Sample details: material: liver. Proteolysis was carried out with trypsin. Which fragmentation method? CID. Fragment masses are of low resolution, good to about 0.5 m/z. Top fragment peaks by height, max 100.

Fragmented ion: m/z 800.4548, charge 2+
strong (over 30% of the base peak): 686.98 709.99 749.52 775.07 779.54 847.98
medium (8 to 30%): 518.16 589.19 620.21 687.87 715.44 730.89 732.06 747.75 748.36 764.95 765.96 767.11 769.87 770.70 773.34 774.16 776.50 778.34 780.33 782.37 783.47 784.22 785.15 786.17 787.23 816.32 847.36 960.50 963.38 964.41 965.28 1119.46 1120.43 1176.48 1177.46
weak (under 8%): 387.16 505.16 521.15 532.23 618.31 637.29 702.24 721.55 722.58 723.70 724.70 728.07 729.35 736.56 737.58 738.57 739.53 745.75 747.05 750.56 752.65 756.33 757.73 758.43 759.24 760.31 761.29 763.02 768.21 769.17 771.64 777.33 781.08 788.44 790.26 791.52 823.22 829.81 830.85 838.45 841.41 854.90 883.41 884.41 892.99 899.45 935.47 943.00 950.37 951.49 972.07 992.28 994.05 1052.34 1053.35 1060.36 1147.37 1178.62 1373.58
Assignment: (+57.02)-LGPVGGVFNLAMVLR
Match confidence: 80%
Competing matches: none
Fragment assignments:
m/z 686.98: y13 2+
m/z 963.38: y8
m/z 1176.48: y11
m/z 715.44: y14 2+
m/z 1119.46: y10
m/z 518.16: y4
m/z 816.32: y7
m/z 1120.43: y10 iso1
m/z 589.19: y5 or y11 2+
m/z 637.29: b7
m/z 387.16: y3